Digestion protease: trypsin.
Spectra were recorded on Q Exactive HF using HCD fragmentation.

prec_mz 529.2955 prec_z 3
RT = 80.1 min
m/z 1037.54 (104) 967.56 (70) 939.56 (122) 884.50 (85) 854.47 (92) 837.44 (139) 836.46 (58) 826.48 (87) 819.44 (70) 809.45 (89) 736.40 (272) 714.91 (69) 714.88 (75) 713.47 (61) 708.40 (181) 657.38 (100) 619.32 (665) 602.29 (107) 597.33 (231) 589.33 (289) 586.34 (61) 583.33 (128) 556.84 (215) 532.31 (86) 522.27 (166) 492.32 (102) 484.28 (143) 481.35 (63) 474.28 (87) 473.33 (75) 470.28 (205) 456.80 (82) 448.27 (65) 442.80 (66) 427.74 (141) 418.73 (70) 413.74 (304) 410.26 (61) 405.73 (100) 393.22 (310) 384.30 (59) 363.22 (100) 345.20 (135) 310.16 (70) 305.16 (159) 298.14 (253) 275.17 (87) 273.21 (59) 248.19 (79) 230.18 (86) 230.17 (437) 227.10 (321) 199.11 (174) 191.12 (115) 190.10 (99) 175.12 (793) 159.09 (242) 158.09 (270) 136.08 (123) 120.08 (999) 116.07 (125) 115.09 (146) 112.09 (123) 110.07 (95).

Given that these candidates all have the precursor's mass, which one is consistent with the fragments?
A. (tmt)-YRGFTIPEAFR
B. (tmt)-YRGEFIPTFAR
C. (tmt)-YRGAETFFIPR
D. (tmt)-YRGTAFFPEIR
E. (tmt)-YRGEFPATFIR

A, which is (tmt)-YRGFTIPEAFR. The b and y ion matches total 12 for A, 5 for B, 4 for C, 4 for D and 4 for E.

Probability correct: 0.99
Matched peaks:
m/z 175.12: y1+
m/z 393.22: y3+
m/z 522.27: y4+
m/z 619.32: y5+
m/z 310.16: y5++
m/z 1037.54: y9+
m/z 275.17: b2++
m/z 854.47: b5+
m/z 427.74: b5++
m/z 967.56: b6+
m/z 484.28: b6++
m/z 597.33: b8++
m/z 158.09: y1-NH3+
m/z 305.16: y2-NH3+
m/z 602.29: y5-NH3+
m/z 532.31: b2-NH3+
m/z 589.33: b3-NH3+
m/z 736.40: b4-NH3+
m/z 836.46: b5-H2O+
m/z 837.44: b5-NH3+
m/z 418.73: b5-H2O++
m/z 826.48: a5+
m/z 939.56: a6+
m/z 199.11: internal PE-CO
m/z 227.10: internal PE
m/z 298.14: internal PEA
m/z 112.09: imm. R-NH3
m/z 120.08: imm. F
m/z 136.08: imm. Y
m/z 230.17: cleaved tag